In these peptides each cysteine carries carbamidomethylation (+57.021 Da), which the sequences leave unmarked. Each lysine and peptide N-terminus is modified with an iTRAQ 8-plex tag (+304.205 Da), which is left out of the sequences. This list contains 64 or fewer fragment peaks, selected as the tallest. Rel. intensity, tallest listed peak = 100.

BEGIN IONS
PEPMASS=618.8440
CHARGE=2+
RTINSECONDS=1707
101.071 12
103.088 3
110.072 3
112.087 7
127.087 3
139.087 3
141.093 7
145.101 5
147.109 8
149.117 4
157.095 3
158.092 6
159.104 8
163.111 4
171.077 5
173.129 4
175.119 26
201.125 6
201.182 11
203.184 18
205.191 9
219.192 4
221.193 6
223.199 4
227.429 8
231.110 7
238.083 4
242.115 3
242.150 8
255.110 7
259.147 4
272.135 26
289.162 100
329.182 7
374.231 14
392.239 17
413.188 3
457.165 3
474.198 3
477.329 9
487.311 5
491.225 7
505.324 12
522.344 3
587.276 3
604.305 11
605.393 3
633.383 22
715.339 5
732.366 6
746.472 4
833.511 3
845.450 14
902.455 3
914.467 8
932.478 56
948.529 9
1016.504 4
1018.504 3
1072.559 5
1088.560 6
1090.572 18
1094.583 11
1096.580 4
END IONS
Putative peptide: SLQLSDNR
Probability: 99%
Mods: only the fixed ones | Matched intensity: 54% | Backbone bonds with an ion: 7 of 7 | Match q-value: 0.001 | From protein: Dedicator of cytokinesis 5 (DOCK5, A0A452DMY2) | Organism: Capra hircus | Order taken from the database: none
Ion assignments: 101.071 = immonium Q, 112.087 = immonium R-NH3, 158.092 = y1-NH3, 173.129 = int(LS-CO), 175.119 = y1, 201.125 = int(LS), 242.150 = int(LQ), 272.135 = y2-NH3, 289.162 = y2, 329.182 = int(QLS), 392.239 = b1, 474.198 = y4-NH3, 477.329 = a2, 487.311 = b2-H2O, 491.225 = y4, 505.324 = b2, 587.276 = y5-NH3, 604.305 = y5, 605.393 = a3, 633.383 = b3, 715.339 = y6-NH3, 732.366 = y6, 746.472 = b4, 833.511 = b5, 845.450 = y7, 948.529 = b6

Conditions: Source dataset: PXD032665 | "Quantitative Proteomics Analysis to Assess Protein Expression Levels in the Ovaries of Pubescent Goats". The sample derives from Capra hircus. The sample: strain: Anhui white goat; material: ovary; itraq mix: prepubertal and pubertal ovaries. The proteins were cleaved with trypsin. Mass spectrometer used: Q Exactive HF.